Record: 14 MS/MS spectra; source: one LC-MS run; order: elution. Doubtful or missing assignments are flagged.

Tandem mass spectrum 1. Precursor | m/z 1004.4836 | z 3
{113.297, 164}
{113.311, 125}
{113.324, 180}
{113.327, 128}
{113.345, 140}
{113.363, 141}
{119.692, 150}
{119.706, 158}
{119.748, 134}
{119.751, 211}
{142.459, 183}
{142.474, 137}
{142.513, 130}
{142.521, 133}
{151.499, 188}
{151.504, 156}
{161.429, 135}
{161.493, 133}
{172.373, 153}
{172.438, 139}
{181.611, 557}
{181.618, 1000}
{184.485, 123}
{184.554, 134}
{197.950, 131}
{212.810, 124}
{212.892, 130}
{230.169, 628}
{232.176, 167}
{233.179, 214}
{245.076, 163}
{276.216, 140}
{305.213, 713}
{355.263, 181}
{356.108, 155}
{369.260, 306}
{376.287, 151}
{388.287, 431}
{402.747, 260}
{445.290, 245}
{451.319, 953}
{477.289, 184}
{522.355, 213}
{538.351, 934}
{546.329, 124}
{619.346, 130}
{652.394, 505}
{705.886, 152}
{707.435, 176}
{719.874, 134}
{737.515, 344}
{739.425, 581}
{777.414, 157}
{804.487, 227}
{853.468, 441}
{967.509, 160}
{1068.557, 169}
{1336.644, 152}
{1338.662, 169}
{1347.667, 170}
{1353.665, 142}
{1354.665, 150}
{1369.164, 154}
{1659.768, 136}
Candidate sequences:
#1 [+304.2071]-K[+304.2071]M[+15.9949]S[+79.9663]GGSTMSSGGGNTNNSNSK[+304.2071] 50%
#2 [+304.2071]-K[+304.2071]MS[+79.9663]GGSTM[+15.9949]SSGGGNTNNSNSK[+304.2071] 15%
#3 [+304.2071]-K[+304.2071]M[+15.9949]SGGS[+79.9663]TMSSGGGNTNNSNSK[+304.2071] 10%
#4 [+304.2071]-K[+304.2071]M[+15.9949]SGGSTMSS[+79.9663]GGGNTNNSNSK[+304.2071] 10%
Too few site-determining ions to place the modification firmly.
Measured neutral mass: 3010.429 Da
Peak identities, assuming the first: 305.21 whole tag, 369.26 b1++, 451.32 y1, 477.29 b3-H3PO4++, 538.35 y2, 652.39 y3, 737.52 b1, 739.43 y4, 853.47 y5, 967.51 y6, 1068.56 y7, 1336.64 b7-NH3, 1353.67 b7, 1354.67 b7 isotope

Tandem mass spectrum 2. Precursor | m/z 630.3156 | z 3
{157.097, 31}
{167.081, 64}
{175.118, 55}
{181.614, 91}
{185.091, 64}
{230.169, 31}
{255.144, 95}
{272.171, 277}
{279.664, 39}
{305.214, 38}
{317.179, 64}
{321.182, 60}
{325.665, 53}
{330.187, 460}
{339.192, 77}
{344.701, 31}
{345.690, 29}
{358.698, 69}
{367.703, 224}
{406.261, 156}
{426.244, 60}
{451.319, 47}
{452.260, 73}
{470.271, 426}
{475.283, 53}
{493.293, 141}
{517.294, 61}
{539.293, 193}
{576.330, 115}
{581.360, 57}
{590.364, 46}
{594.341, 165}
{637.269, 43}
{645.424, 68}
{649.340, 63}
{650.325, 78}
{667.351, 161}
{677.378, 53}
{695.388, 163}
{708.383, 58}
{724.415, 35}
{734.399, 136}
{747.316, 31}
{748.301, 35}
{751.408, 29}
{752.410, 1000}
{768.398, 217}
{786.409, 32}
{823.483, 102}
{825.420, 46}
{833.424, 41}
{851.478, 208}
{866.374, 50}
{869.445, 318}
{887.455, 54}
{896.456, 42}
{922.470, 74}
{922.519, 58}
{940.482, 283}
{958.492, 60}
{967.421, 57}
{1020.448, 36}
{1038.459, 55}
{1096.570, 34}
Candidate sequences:
#1 [+304.2071]-TSTTGVATTQS[+79.9663]PTPR 95%
Measured neutral mass: 1887.925 Da
Peak identities: 157.10 internal-GV, 175.12 y1, 255.14 y2-NH3, 272.17 y2, 305.21 whole tag, 406.26 b1, 452.26 y4-H2O, 470.27 y4, 475.28 b2-H2O, 493.29 b2, 539.29 y5-H3PO4, 576.33 b3-H2O, 594.34 b3, 637.27 y5, 667.35 y6-H3PO4, 677.38 b4-H2O, 695.39 b4, 724.42 a5, 734.40 b5-H2O, 747.32 y6-H2O, 748.30 y6-NH3, 752.41 b5, 768.40 y7-H3PO4, 823.48 a6, 851.48 b6, 866.37 y7, 869.45 y8-H3PO4, 922.52 b7, 940.48 y9-H3PO4, 967.42 y8, 1020.45 y9-H2O, 1038.46 y9, 1096.57 y11-H3PO4

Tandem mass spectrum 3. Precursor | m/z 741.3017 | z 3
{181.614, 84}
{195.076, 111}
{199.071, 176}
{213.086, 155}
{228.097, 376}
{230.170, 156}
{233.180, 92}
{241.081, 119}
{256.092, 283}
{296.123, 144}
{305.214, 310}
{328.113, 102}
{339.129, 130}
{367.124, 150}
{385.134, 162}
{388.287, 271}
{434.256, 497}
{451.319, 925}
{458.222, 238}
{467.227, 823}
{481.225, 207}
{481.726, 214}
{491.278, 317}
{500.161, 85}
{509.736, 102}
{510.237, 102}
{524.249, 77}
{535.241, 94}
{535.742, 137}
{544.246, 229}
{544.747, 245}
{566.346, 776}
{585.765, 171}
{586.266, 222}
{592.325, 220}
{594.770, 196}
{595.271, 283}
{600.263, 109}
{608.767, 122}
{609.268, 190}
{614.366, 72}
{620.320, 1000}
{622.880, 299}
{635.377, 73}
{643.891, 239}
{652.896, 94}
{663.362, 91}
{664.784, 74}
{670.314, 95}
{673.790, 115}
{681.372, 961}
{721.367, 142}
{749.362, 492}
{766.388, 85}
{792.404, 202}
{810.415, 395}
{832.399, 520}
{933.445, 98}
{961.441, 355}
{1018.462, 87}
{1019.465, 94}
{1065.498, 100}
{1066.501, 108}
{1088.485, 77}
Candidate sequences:
#1 [+304.2071]-EGEET[+79.9663]EGS[+79.9663]EEDDK[+304.2071] 99%
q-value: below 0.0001; Measured neutral mass: 2220.883 Da
Peak identities: 305.21 whole tag, 434.26 b1, 451.32 y1, 491.28 b2, 566.35 y2, 592.33 a3, 620.32 b3, 663.36 y3-H2O, 681.37 y3, 721.37 a4, 749.36 b4, 792.40 y4-H2O, 810.42 y4, 832.40 b5-H3PO4, 961.44 b6-H3PO4, 1018.46 b7-H3PO4, 1019.47 b7-H3PO4 isotope, 1065.50 y7-H3PO4, 1066.50 y7-H3PO4 isotope

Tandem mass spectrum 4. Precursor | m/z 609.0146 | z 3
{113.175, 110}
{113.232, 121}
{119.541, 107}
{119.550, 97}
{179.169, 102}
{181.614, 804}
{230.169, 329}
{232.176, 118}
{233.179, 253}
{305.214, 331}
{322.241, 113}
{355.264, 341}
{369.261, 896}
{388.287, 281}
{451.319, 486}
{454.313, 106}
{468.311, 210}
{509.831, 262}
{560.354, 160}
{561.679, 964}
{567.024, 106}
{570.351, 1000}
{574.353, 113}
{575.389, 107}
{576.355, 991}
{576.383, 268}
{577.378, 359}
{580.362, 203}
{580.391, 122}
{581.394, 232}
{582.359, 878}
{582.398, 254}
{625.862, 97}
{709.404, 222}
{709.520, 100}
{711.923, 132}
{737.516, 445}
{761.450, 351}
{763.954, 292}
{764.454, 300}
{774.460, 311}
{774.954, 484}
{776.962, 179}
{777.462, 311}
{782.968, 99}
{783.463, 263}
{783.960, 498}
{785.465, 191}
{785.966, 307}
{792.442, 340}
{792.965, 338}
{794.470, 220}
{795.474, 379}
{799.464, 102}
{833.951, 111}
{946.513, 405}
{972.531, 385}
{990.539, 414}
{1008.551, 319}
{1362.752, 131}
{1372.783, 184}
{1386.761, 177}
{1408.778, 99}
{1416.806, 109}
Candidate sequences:
#1 [+304.2071]-K[+304.2071]PTT[+79.9663]EEK[+304.2071] 95%
Measured neutral mass: 1824.022 Da
Peak identities: 305.21 whole tag, 369.26 b1++, 451.32 y1, 468.31 b3++, 509.83 b4-H3PO4++, 574.35 b5-H3PO4++, 576.36 prec-H3PO4+++, 580.36 y2, 709.40 y3, 709.52 a1, 737.52 b1, 792.44 y4-H3PO4, 990.54 y6-H3PO4

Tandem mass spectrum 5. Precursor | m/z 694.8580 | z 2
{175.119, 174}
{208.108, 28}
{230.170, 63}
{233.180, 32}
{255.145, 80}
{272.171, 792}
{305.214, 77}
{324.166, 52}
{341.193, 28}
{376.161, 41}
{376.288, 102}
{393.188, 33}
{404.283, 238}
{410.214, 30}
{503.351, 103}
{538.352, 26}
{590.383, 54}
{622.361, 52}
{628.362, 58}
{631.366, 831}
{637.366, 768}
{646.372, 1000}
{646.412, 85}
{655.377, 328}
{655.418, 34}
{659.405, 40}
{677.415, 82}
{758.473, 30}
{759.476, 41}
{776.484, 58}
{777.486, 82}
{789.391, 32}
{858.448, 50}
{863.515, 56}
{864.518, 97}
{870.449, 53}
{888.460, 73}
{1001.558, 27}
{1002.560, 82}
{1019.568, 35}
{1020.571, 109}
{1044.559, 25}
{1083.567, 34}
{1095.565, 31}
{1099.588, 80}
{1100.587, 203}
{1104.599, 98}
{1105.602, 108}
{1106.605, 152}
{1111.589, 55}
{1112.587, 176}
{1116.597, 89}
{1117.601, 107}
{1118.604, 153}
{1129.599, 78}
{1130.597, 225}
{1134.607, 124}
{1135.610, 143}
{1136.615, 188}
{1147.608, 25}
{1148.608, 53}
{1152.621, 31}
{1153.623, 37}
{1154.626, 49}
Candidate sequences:
#1 [+304.2071]-VVSSVSSS[+79.9663]PR 95%
Measured neutral mass: 1387.701 Da
Peak identities: 175.12 y1, 255.15 y2-NH3, 272.17 y2, 305.21 whole tag, 341.19 y3-H3PO4, 376.29 a1, 404.28 b1, 503.35 b2, 590.38 b3, 659.41 b4-H2O, 677.42 b4, 758.47 b5-H2O, 776.48 b5, 863.52 b6, 1019.57 b8-H3PO4

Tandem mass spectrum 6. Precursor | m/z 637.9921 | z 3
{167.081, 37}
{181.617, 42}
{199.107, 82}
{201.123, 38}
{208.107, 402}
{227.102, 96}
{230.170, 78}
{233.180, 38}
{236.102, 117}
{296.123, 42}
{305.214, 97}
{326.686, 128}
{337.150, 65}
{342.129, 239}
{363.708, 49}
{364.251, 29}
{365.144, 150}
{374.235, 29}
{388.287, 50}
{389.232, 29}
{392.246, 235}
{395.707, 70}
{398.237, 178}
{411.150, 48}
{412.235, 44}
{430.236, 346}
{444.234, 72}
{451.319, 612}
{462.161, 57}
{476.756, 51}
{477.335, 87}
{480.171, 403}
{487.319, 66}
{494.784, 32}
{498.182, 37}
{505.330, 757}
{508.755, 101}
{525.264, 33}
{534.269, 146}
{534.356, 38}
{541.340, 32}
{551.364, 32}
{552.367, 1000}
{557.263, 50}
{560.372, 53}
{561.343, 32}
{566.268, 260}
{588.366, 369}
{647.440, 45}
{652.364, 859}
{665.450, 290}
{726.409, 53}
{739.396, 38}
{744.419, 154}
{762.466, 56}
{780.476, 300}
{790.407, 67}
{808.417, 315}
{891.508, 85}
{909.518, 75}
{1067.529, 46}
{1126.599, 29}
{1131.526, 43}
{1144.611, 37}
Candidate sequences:
#1 [+304.2071]-SLM[+15.9949]SS[+79.9663]PEDLTK[+304.2071] 98%
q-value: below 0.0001; Measured neutral mass: 1910.954 Da
Peak identities: 199.11 internal-PE-CO, 227.10 internal-PE, 305.21 whole tag, 342.13 internal-PED, 364.25 a1, 392.25 b1, 451.32 y1, 477.34 a2, 487.32 b2-H2O, 494.78 y6-H2O++, 505.33 b2, 534.36 y2-H2O, 552.37 y2, 588.37 b3-CH4SO, 647.44 y3-H2O, 652.36 b3, 665.45 y3, 739.40 b4, 762.47 y4-H2O, 780.48 y4, 808.42 b5-H3PO4, 891.51 y5-H2O, 909.52 y5

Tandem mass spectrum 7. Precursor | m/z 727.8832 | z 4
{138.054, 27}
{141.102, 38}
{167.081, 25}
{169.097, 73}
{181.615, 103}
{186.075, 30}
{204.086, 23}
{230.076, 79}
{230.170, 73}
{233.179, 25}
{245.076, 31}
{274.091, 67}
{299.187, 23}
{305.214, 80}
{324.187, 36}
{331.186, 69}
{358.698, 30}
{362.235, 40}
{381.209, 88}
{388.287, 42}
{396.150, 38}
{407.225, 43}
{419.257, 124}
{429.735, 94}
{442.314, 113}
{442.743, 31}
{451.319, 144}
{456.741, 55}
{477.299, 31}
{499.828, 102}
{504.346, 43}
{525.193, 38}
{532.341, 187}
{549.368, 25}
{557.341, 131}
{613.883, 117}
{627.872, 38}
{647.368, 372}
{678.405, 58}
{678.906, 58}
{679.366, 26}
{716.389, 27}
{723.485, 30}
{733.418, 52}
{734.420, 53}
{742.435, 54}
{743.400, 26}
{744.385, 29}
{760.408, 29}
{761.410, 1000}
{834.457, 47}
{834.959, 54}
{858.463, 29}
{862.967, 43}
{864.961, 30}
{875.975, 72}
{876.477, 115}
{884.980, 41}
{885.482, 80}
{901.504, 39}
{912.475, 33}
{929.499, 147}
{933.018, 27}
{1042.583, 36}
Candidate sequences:
#1 [+304.2071]-GGIDNPAITS[+79.9663]DQELDDK[+304.2071]K[+304.2071] 90%
#2 [+304.2071]-GGIDNPAIT[+79.9663]SDQELDDK[+304.2071]K[+304.2071] 10%
Too few site-determining ions to place the modification firmly.
Measured neutral mass: 2907.504 Da
Peak identities, assuming the first: 141.10 internal-PA-CO, 169.10 internal-PA, 230.08 internal-DN, 305.21 whole tag, 362.24 b1, 419.26 b2, 442.31 y2++, 451.32 y1, 499.83 y3++, 504.35 a3, 532.34 b3, 557.34 y4++, 613.88 y5++, 647.37 b4, 678.41 y6++, 678.91 y6++ isotope, 733.42 a5, 742.44 y7++, 743.40 b5-H2O, 744.39 b5-NH3, 761.41 b5, 834.46 y9-H3PO4++, 834.96 y9-H3PO4++ isotope, 858.46 b6, 884.98 y10-H3PO4++, 885.48 y10-H3PO4++ isotope, 901.50 a7, 912.48 b7-NH3, 929.50 b7, 1042.58 b8

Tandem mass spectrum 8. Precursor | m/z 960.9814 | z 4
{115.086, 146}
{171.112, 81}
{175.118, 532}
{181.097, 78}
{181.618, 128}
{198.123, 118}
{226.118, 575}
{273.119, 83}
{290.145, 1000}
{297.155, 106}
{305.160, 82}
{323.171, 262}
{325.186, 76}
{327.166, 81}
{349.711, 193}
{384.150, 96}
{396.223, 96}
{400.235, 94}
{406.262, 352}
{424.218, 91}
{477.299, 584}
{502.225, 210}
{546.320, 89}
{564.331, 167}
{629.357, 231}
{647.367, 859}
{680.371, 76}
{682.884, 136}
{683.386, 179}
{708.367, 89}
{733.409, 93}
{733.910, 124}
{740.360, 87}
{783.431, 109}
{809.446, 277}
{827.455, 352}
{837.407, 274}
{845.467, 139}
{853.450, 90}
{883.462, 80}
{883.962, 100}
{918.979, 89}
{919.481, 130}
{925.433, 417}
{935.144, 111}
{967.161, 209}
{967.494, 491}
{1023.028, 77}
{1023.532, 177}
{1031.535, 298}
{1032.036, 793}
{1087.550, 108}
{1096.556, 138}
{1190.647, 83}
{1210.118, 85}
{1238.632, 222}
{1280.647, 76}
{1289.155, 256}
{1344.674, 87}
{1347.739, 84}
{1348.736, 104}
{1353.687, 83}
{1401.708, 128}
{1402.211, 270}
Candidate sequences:
#1 [+304.2071]-TAST[+79.9663]PTPPQTGGGLEPQANGETPQVAVIVRPDDR 85%
Measured neutral mass: 3839.896 Da
Peak identities: 171.11 internal-GL, 175.12 y1, 198.12 internal-PQ-CO, 226.12 internal-PQ, 273.12 y2-NH3, 290.15 y2, 297.16 internal-PQA, 323.17 internal-PPQ, 325.19 internal-PQV, 327.17 internal-PQT, 396.22 internal-PQVA, 406.26 b1, 424.22 internal-TPPQ, 477.30 b2, 502.23 y4, 546.32 b3-H2O, 564.33 b3, 647.37 b4-H3PO4, 682.88 y12++, 683.39 y12++ isotope, 733.41 y13++, 733.91 y13++ isotope, 740.36 y6-NH3, 845.47 b6-H3PO4, 853.45 y7-NH3, 883.46 y16++, 883.96 y16++ isotope, 918.98 y17++, 919.48 y17++ isotope, 925.43 b6-H2O, 1023.03 y19-NH3++, 1023.53 y19-NH3++ isotope, 1031.54 y19++, 1087.55 y20-NH3++, 1347.74 y12-NH3, 1348.74 y12-NH3 isotope

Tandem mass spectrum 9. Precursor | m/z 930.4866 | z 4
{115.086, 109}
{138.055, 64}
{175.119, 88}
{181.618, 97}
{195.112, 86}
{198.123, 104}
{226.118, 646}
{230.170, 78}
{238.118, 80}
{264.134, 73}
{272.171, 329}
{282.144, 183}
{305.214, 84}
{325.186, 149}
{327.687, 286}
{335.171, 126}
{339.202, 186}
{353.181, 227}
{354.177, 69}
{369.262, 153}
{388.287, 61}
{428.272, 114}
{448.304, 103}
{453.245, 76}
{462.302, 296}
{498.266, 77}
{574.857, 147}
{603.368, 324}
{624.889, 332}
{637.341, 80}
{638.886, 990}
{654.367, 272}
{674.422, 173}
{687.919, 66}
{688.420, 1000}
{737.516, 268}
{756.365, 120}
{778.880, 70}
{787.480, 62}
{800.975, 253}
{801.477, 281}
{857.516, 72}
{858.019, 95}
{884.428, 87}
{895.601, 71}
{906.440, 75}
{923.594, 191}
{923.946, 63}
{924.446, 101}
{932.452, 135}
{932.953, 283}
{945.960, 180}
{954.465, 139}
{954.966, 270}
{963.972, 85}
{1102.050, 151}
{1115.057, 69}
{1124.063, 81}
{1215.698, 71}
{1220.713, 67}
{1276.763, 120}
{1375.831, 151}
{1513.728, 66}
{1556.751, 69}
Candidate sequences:
#1 [+304.2071]-K[+304.2071]WPQGAVPQLPPSAPATSEMTTT[+79.9663]PERPR 40%
#2 [+304.2071]-K[+304.2071]WPQGAVPQLPPS[+79.9663]APATSEMTTTPERPR 25%
#3 [+304.2071]-K[+304.2071]WPQGAVPQLPPSAPATS[+79.9663]EMTTTPERPR 5%
#4 [+304.2071]-K[+304.2071]WPQGAVPQLPPSAPATSEMTT[+79.9663]TPERPR 5%
Too few site-determining ions to place the modification firmly.
Measured neutral mass: 3717.917 Da
Peak identities, assuming the first: 175.12 y1, 195.11 internal-PP, 198.12 internal-PQ-CO, 226.12 internal-PQ, 264.13 internal-PPS-H2O, 272.17 y2, 282.14 internal-PPS, 305.21 whole tag, 325.19 internal-VPQ, 327.69 y5++, 339.20 internal-PQL, 353.18 internal-PPSA, 354.18 internal-PQGA, 369.26 b1++, 428.27 y3, 453.25 internal-PQGAV, 462.30 b2++, 574.86 b4++, 603.37 b5++, 637.34 y5-NH3, 638.89 b6++, 654.37 y5, 688.42 b7++, 737.52 b1, 800.98 b9++, 801.48 b9++ isotope, 857.52 b10++, 858.02 b10++ isotope, 895.60 a2, 923.59 b2, 954.47 y18-H3PO4++, 954.97 y18-H3PO4++ isotope, 1276.76 b6, 1375.83 b7

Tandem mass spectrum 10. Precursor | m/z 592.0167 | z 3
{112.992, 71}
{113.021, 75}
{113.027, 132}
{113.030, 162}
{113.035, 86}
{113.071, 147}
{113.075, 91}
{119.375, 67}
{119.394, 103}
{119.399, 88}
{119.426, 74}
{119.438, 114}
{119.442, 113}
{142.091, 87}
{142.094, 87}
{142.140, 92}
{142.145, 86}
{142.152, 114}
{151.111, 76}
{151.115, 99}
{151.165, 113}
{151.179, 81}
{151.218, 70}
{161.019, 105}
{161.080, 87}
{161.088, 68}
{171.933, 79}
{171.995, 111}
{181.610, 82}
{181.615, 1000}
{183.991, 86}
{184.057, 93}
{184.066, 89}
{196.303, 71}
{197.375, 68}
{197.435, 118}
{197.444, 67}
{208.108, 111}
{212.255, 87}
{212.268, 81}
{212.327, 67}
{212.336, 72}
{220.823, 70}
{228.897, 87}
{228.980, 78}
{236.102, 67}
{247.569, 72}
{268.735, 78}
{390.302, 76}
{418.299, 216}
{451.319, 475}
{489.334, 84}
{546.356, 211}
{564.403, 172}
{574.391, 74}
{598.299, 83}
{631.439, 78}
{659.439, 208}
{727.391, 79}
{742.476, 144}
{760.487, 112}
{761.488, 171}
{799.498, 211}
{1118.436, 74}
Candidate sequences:
#1 [+304.2071]-LAGLTVSS[+79.9663]PLK[+304.2071] 75%
#2 [+304.2071]-LAGLTVS[+79.9663]SPLK[+304.2071] 25%
Too few site-determining ions to place the modification firmly.
Measured neutral mass: 1773.028 Da
Peak identities, assuming the first: 390.30 a1, 418.30 b1, 451.32 y1, 489.33 b2, 546.36 b3, 564.40 y2, 659.44 b4, 742.48 b5-H2O, 760.49 b5

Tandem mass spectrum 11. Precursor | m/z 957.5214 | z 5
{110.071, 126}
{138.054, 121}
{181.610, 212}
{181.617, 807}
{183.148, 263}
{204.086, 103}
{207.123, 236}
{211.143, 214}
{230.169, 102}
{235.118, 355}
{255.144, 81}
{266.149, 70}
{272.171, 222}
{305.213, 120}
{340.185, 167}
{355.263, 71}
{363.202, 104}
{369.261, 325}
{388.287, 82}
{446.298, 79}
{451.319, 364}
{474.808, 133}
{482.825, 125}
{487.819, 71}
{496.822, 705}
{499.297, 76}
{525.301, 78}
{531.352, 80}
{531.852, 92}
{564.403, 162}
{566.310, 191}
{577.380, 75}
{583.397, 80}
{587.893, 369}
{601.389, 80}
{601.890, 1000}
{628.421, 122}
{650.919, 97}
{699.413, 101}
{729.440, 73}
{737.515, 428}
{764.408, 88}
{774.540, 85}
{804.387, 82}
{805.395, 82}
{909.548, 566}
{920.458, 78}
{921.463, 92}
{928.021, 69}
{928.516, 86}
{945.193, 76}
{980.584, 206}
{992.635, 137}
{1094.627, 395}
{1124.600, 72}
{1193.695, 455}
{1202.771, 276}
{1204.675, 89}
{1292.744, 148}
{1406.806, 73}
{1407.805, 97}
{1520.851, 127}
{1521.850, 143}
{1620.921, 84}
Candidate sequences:
#1 [+304.2071]-K[+304.2071]PGTPLPPPATS[+79.9663]PSSPRPLS[+79.9663]PVPHVNNVVNAPLSINIPR 25%
#2 [+304.2071]-K[+304.2071]PGTPLPPPATS[+79.9663]PSS[+79.9663]PRPLSPVPHVNNVVNAPLSINIPR 25%
#3 [+304.2071]-K[+304.2071]PGTPLPPPATSPSS[+79.9663]PRPLS[+79.9663]PVPHVNNVVNAPLSINIPR 15%
#4 [+304.2071]-K[+304.2071]PGTPLPPPATS[+79.9663]PS[+79.9663]SPRPLSPVPHVNNVVNAPLSINIPR 5%
Too few site-determining ions to place the modification firmly.
Measured neutral mass: 4782.571 Da
Peak identities, assuming the first: 110.07 immonium H, 183.15 internal-PL-CO, 207.12 internal-PH-CO, 211.14 internal-PL, 235.12 internal-PH, 255.14 y2-NH3, 266.15 internal-PPA, 272.17 y2, 305.21 whole tag, 363.20 internal-PPPA, 369.26 b1++, 446.30 b3++, 487.82 b4-H2O++, 496.82 b4++, 499.30 y4, 525.30 internal-PLSIN, 601.89 b6++, 699.41 y6, 737.52 b1, 909.55 y8, 980.58 y9, 992.64 b4, 1094.63 y10, 1193.70 y11, 1202.77 b6, 1406.81 y13, 1407.81 y13 isotope, 1520.85 y14, 1521.85 y14 isotope

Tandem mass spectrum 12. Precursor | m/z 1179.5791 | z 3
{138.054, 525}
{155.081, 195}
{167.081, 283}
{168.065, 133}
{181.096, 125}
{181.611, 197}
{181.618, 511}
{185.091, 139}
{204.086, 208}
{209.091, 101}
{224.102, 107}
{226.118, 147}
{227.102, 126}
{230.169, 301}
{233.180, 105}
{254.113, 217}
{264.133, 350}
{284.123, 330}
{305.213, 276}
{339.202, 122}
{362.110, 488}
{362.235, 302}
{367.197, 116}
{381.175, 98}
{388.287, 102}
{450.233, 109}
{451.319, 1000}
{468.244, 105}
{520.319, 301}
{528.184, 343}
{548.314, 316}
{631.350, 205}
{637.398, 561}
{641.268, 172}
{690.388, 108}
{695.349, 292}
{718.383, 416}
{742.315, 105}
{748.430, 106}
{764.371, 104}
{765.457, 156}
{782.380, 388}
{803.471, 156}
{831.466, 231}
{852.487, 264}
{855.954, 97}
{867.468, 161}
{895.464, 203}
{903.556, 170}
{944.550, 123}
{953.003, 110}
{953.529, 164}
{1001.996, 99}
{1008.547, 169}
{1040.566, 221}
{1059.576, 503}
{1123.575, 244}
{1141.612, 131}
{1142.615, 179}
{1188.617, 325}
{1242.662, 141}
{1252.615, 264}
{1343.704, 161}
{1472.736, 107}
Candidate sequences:
#1 [+304.2071]-GWM[+15.9949]SILDEPGEPPS[+79.9663]PSLTTTSTSQWK[+304.2071] 75%
#2 [+304.2071]-GWM[+15.9949]SILDEPGEPPSPS[+79.9663]LTTTSTSQWK[+304.2071] 20%
Too few site-determining ions to place the modification firmly.
Measured neutral mass: 3535.715 Da
Peak identities, assuming the first: 284.12 internal-EPG, 305.21 whole tag, 362.11 internal-PPS[+79.9663], 362.24 b1, 381.18 internal-PGEP, 451.32 y1, 520.32 a2, 548.31 b2, 631.35 b3-CH4SO, 637.40 y2, 695.35 b3, 718.38 b4-CH4SO, 748.43 y3-NH3, 764.37 b4-H2O, 765.46 y3, 782.38 b4, 831.47 b5-CH4SO, 852.49 y4, 867.47 a5, 895.46 b5, 944.55 b6-CH4SO, 953.53 y5, 1008.55 b6, 1040.57 y6, 1059.58 b7-CH4SO, 1123.58 b7, 1141.61 y7, 1142.62 y7 isotope, 1188.62 b8-CH4SO, 1242.66 y8, 1252.62 b8, 1343.70 y9

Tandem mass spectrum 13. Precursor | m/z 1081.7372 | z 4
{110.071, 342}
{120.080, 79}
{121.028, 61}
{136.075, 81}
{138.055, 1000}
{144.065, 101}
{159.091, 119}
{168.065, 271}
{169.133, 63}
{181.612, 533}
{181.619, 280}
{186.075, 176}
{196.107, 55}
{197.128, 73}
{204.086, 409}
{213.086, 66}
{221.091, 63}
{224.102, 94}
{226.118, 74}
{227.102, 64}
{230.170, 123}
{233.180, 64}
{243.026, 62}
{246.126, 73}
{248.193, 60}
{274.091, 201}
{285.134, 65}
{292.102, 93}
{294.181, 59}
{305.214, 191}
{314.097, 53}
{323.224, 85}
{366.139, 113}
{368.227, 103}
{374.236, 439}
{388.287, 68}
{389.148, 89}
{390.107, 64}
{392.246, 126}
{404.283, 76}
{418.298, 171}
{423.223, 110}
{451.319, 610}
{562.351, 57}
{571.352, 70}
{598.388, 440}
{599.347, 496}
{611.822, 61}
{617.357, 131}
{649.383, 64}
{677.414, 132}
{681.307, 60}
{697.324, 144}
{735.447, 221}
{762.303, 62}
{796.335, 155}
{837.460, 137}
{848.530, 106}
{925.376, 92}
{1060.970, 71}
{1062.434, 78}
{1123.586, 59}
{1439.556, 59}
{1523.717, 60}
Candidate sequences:
#1 [+304.2071]-S[+79.9663]PQPPVEEEDEHFDDTVVC[+57.0215]LDTYNC[+57.0215]DLHFK[+304.2071] 60%
Measured neutral mass: 4322.920 Da
Peak identities: 110.07 immonium H, 120.08 immonium F, 136.08 immonium Y, 294.18 internal-PPV, 305.21 whole tag, 368.23 y3++, 389.15 internal-C[+57.0215]LD, 390.11 internal-NC[+57.0215]D, 423.22 internal-PPVE, 451.32 y1, 598.39 y2, 599.35 b3-H3PO4, 681.31 internal-PPVEEE, 697.32 b3, 735.45 y3, 848.53 y4, 1123.59 y6, 1523.72 b11-H3PO4

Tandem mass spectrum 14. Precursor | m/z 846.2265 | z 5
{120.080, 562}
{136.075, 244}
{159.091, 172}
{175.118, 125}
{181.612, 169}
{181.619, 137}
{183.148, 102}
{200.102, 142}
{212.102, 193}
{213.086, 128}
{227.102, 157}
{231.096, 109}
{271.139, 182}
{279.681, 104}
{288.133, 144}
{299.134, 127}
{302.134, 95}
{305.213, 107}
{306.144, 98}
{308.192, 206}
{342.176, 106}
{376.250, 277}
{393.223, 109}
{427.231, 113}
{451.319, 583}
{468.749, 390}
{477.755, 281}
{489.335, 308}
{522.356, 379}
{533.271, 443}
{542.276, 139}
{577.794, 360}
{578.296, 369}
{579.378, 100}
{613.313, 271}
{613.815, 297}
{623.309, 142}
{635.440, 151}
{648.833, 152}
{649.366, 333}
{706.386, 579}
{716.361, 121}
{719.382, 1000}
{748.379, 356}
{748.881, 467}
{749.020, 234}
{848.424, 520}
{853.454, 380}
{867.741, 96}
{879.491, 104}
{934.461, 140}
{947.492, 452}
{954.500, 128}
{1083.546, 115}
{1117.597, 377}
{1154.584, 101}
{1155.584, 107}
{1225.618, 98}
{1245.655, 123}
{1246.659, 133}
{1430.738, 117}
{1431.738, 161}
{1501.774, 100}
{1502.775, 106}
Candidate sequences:
#1 [+304.2071]-ALC[+57.0215]GFTEAAAQAAYLVGVSDPNSQAGQQGLVEPTQFAR 90%
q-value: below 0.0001; Measured neutral mass: 4226.096 Da
Peak identities: 120.08 immonium F, 136.08 immonium Y, 175.12 y1, 200.10 internal-AQ, 212.10 internal-PN, 213.09 internal-DP, 227.10 internal-EP, 231.10 internal-TE, 271.14 internal-AAQ, 288.13 internal-GFT-H2O, 299.13 internal-PNS, 302.13 internal-TEA, 305.21 whole tag, 306.14 internal-GFT, 342.18 internal-AAAQ, 376.25 b1, 393.22 y3, 427.23 internal-QQGL, 489.34 b2, 649.37 b3, 706.39 b4, 719.38 y6, 848.42 y7, 853.45 b5, 947.49 y8, 954.50 b6, 1083.55 b7, 1117.60 y10, 1154.58 b8, 1155.58 b8 isotope, 1225.62 b9, 1245.66 y11, 1246.66 y11 isotope, 1430.74 y13, 1431.74 y13 isotope, 1501.77 y14, 1502.78 y14 isotope

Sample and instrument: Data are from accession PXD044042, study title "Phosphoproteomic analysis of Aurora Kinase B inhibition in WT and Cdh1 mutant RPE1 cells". organism=Homo sapiens. enzyme=trypsin. Instrument: Orbitrap Eclipse, HCD.